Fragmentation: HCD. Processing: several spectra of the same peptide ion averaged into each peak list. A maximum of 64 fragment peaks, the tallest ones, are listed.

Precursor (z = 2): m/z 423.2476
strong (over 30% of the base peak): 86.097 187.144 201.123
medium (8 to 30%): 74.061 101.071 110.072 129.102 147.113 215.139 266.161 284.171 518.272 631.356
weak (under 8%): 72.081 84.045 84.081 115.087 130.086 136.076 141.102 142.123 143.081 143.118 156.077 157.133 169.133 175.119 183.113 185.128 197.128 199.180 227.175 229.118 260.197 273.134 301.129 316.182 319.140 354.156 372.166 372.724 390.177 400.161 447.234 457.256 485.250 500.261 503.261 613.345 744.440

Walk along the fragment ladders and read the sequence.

The precursor ion (m/z 423.2476, charge 2+) has a neutral mass of 844.481 Da.

y series, C-terminal end first, starting from the mass of water plus a proton (19.018):
y1 147.113: +128.095 = K
y2 284.171: +137.058 = H
y3 447.234: +163.063 = Y
y4 518.272: +71.038 = A
y5 631.356: +113.084 = L/I
y6 744.440: +113.084 = L/I
Step from the last y ion to MH+: 101.05 = T

The matching peptide is TLIAYHK; 844.481 Da is its calculated mass. The ladders do not distinguish L from I.

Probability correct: 0.99
Ions assigned: y1+ (147.113), y2+ (284.171), y3+ (447.234), y4+ (518.272), y5+ (631.356), y5++ (316.182), y6+ (744.440), y6++ (372.724), b2+ (215.139), y1-H2O+ (129.102), y1-NH3+ (130.086), y2-H2O+ (266.161), y4-H2O+ (500.261), b2-H2O+ (197.128), a1+ (74.061), a2+ (187.144), IA-CO internal (157.133), IA internal (185.128), LI-CO internal (199.180), LI internal (227.175), YH-CO internal (273.134), YH internal (301.129), AYH internal (372.166), IAYH internal (485.250), imm(K-NH3) (84.081), imm(L/I) (86.097), imm(H) (110.072), imm(Y) (136.076)